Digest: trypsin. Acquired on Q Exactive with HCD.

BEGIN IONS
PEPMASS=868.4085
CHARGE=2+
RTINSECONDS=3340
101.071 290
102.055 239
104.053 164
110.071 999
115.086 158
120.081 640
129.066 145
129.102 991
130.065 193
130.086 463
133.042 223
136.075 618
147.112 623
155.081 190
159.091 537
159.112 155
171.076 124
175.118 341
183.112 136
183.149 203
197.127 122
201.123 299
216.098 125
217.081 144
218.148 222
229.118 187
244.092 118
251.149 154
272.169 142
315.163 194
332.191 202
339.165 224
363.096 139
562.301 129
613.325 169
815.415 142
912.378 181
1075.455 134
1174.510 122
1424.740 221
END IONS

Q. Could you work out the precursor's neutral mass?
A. 1734.802 Da, which is the difference m/z − 1.00728 multiplied by 2.

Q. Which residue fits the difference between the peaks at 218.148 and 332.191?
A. Delta = 114.043; match: asparagine (N) (residue mass 114.043).

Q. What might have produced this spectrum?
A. SDC(cam)LGEHLYVMVNAK
P(correct): 99%

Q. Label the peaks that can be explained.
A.
mz,ion
110.071,H immonium
129.102,y_1-H2O
147.112,y_1
136.075,Y immonium
130.086,y_1-NH3
201.123,y_2-NH3
102.055,E immonium
133.042,C(cam) immonium
218.148,y_2
332.191,y_3
315.163,y_3-NH3
912.378,b_8
104.053,M immonium
251.149,int HL
363.096,b_3
1075.455,b_9
562.301,y_5
1174.510,b_10

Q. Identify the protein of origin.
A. Methylosome subunit pICln (CLNS1A, P54105), residues 71 to 85.